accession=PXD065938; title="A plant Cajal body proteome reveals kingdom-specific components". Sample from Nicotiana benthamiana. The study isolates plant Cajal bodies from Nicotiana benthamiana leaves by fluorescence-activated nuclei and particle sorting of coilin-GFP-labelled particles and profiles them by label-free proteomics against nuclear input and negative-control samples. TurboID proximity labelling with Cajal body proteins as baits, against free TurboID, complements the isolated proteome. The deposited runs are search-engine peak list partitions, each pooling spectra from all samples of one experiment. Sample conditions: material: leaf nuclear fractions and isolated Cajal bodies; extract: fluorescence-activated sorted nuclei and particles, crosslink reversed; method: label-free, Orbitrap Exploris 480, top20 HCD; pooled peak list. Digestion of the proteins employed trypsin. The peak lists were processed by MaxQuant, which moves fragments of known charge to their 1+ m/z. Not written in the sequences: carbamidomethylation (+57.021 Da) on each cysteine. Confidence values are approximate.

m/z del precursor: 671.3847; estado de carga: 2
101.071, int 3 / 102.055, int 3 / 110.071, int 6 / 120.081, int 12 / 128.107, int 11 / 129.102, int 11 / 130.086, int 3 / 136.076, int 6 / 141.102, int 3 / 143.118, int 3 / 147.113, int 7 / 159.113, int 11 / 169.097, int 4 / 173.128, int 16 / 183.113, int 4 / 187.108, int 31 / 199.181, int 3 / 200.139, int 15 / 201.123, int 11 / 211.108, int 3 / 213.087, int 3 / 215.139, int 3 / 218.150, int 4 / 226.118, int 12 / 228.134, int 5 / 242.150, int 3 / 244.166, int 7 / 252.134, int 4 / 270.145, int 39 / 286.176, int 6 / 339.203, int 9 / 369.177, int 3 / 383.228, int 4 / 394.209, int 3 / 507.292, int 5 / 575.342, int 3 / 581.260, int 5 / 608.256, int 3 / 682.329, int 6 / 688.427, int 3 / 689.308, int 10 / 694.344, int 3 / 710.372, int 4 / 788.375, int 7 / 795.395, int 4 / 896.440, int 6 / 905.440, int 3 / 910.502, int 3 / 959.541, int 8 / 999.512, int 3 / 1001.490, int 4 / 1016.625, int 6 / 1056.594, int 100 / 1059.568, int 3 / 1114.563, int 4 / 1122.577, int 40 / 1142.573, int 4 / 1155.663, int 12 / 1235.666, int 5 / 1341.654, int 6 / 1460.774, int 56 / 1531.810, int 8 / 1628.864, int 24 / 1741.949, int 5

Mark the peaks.
  147.113 y1 +K
  575.342 y5
  688.427 y6 +I
  959.541 y9 +GDV
  1056.594 y10 +P
  1155.663 y11 +V
  187.108 b2 +SV
  286.176 b3 +V
  383.228 b4 +P
  129.102 y1-H2O
  130.086 y1-NH3
  169.097 b2-H2O
  159.113 a2
  369.177 VPGD internal

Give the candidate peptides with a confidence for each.
SVVPGDVILDLSK
Probability: 99%
Other possibilities: none close